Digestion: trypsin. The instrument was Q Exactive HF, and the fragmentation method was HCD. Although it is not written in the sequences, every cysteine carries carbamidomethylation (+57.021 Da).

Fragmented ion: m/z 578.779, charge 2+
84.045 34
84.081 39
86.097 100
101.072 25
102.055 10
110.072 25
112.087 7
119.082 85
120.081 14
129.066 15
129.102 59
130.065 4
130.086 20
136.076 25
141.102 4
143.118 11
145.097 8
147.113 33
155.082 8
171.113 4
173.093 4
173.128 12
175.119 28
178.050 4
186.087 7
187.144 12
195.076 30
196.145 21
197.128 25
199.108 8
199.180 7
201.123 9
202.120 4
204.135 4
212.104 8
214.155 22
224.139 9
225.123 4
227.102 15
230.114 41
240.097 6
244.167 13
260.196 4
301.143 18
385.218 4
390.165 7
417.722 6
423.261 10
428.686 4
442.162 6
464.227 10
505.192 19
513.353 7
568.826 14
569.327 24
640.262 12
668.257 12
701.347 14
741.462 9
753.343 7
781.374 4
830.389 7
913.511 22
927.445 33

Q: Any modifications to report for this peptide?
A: No, none to report.

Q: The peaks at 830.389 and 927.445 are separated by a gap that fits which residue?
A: Between the peaks lies a gap of 97.056, matching proline (P), for which the residue mass is 97.053.

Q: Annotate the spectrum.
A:
147.113 y1 +K
260.196 y2 +L
423.261 y3 +Y
701.347 y5 +YD
830.389 y6 +E
927.445 y7 +P
464.227 y7++
230.114 b2 +TQ
129.102 y1-H2O
130.086 y1-NH3
212.104 b2-H2O
202.120 a2
390.165 internal PEY
442.162 internal YDY
505.192 internal PEYD
668.257 internal PEYDY
84.045 imm. E-H2O
84.081 imm. K-NH3
86.097 imm. L/I
101.072 imm. Q
102.055 imm. E
136.076 imm. Y

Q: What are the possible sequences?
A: TQPEYDYLK
Posterior probability: 0.99
Other contenders: -

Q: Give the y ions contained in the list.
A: y1, y2, y3, y5, y6 and y7.

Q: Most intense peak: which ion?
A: Peak at m/z 86.097, assigned imm. L/I: the immonium ion of leucine or isoleucine.